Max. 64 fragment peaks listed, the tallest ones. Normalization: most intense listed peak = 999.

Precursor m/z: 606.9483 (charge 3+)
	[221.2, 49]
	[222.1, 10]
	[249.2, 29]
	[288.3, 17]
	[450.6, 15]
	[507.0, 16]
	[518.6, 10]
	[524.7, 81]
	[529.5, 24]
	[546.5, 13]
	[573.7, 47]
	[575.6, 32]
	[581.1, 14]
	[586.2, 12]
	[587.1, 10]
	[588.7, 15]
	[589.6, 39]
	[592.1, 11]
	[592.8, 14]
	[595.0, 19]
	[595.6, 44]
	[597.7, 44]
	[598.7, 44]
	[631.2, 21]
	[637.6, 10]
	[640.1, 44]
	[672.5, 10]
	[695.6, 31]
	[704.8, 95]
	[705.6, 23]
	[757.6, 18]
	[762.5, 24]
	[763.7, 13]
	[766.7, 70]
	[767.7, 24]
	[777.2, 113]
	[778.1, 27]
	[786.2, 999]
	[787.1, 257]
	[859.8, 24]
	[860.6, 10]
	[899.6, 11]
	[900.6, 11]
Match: TFYEEHIHTDEEIR
Match confidence: very strong
Alternatives: none close
Mods: none
Formula: C80H115N21O28
Calculated monoisotopic mass: 1817.8220 Da
Precursor mass error: +0.6 ppm
Intensity explained: 61%
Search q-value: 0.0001
Stretches of unproven order: T1-F2, H6-H8, T9-R14
Fragment assignments:
m/z 762.5: y6+
m/z 575.6: y9++
m/z 640.1: y10++
m/z 704.8: y11++
m/z 786.2: y12++
m/z 524.7: y12+++
m/z 249.2: b2+
m/z 529.5: b8++
m/z 221.2: a2+
m/z 777.2: y12-H2O++ or y12-NH3++
m/z 763.7: y6+ iso1

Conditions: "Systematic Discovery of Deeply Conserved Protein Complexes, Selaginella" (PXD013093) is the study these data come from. In terms of species, the sample is from Selaginella moellendorffii. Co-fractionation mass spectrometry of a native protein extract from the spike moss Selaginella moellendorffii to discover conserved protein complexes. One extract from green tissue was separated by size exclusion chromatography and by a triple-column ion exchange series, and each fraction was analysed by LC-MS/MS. Sample conditions: run type: fraction series; material: green tissue; extract: native protein extract, size exclusion chromatography; fraction: SEC fraction 26. The digest was prepared with trypsin. What were the spectra measured on? Orbitrap Fusion Lumos. The fragment scans are low resolution (about ±0.5 m/z).